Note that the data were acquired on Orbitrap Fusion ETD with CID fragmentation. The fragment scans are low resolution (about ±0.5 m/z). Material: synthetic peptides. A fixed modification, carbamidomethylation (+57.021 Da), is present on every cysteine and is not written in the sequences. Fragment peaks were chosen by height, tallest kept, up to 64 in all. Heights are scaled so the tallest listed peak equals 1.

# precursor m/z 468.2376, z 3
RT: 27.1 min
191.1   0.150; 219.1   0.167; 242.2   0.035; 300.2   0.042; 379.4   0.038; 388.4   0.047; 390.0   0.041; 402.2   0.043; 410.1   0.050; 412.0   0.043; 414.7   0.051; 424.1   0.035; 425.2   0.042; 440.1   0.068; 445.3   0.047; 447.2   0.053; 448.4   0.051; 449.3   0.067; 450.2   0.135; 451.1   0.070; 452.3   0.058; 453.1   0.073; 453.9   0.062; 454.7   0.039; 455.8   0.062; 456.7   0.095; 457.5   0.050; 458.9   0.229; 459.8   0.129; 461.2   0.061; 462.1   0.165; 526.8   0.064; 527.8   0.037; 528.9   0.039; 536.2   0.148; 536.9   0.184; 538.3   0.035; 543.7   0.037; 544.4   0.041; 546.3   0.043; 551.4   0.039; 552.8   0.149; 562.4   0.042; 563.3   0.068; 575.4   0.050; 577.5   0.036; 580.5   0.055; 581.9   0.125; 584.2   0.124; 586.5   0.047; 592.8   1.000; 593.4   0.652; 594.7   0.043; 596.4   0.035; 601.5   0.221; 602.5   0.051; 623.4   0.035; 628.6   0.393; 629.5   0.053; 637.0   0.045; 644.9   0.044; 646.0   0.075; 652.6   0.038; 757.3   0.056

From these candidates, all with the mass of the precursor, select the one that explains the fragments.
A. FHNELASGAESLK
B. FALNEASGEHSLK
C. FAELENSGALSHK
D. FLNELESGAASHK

Choose B, FALNEASGEHSLK. Count of matched b and y ions: 3 for A, 11 for B, 6 for C and 2 for D.

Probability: 99%
Fragment matches: 191.1 a2 | 219.1 b2 | 536.2 y10++ | 575.4 b5 | 592.8 y11++ | 628.6 y12++ | 757.3 y7